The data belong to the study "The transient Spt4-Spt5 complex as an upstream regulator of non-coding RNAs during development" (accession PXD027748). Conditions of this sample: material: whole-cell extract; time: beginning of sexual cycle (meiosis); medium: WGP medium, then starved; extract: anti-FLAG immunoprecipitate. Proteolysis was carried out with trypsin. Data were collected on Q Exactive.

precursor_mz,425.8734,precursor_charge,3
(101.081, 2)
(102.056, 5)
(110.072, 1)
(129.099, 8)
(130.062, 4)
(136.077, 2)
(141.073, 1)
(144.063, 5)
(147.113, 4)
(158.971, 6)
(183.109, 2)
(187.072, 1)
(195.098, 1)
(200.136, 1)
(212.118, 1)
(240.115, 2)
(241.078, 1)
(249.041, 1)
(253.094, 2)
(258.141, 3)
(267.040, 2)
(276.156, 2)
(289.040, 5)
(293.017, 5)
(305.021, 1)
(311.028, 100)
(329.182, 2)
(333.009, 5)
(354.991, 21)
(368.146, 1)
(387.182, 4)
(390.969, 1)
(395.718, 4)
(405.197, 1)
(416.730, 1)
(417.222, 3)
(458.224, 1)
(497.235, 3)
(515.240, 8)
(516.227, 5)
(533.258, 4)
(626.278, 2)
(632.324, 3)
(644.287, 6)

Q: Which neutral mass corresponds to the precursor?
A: 1274.598 Da = 3 × (m/z − 1.00728).

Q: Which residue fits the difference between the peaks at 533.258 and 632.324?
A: A gap of 99.066 fits valine (V), residue mass 99.068.

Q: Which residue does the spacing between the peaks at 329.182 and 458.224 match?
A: Gap: 129.042 | Match: glutamate (E) | Residue mass: 129.043

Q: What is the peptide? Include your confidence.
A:
1. KAEEGEVQEEK	99%

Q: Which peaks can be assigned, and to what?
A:
y1+ +K: 147.11
y2+ +E: 276.16
y3+ +E: 405.20
y4+ +Q: 533.26
y5+ +V: 632.32
b2+ +KA: 200.14
b3+ +E: 329.18
b4+ +E: 458.22
b5+ +G: 515.24
b6+ +E: 644.29
y2-H2O+: 258.14
y3-H2O+: 387.18
y4-NH3+: 516.23
b2-NH3+: 183.11
b5-H2O+: 497.24
b6-H2O+: 626.28
immonium E: 102.06

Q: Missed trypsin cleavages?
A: 1, namely after K1.

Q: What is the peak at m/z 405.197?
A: Ion y3+ is the peak at m/z 405.197: the last 3 residues (EEK), charge 1+.